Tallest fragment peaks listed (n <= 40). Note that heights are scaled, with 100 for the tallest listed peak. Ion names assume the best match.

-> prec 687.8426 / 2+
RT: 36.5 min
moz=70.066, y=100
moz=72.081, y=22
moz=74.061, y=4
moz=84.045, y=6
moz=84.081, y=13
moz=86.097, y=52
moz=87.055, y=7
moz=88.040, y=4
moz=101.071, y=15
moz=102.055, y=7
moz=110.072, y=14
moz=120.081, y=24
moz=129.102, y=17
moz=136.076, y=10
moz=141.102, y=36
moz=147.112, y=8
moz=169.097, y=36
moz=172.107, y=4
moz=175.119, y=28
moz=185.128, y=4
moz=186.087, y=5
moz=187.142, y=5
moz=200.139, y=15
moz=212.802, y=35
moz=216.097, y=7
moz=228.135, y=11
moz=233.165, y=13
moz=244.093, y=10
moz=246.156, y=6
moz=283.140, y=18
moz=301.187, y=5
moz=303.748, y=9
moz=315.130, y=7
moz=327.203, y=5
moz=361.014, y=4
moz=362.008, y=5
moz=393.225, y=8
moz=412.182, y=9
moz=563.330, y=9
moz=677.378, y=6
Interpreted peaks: 175.119 y1 +R | 246.156 y2 +A | 393.225 y3 +F | 563.330 y5 +GL | 677.378 y6 +N | 169.097 b2 +PA | 283.140 b3 +N | 412.182 b4 +E | 141.102 a2 | 186.087 int AN | 216.097 int NE-CO | 244.093 int NE | 315.130 int ANE | 70.066 immonium P | 84.045 immonium E-H2O | 86.097 immonium L/I | 87.055 immonium N | 101.071 immonium Q | 102.055 immonium E | 120.081 immonium F
Assignment: PANESAQNGLFAR
Conf.: very strong
Could also be: none in contention
Modifications: none | Theoretical neutral mass: 1373.6688 Da | Mass error: +1.4 ppm | Explained intensity: 66% | Cleavages seen: 8 of 12 | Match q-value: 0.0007 | Taxon: Fructobacillus tropaeoli | Measured neutral mass: 1373.671 Da | Order not fixed by the main ion series: P1-A2, S5-Q7, G9-L10

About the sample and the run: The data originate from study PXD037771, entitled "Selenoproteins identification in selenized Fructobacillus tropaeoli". The biological source of the sample is Fructobacillus tropaeoli. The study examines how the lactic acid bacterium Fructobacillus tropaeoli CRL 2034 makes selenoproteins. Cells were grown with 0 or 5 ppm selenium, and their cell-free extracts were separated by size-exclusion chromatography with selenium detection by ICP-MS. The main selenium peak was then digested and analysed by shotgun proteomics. The sample: strain: CRL 2034; material: cell-free extract; medium: MRSf; time: 24 h growth; extract: size-exclusion chromatography selenium peak fraction, trypsin digest. Proteins were cut into peptides with trypsin. Fragmentation was carried out by HCD, with Q Exactive HF as the instrument.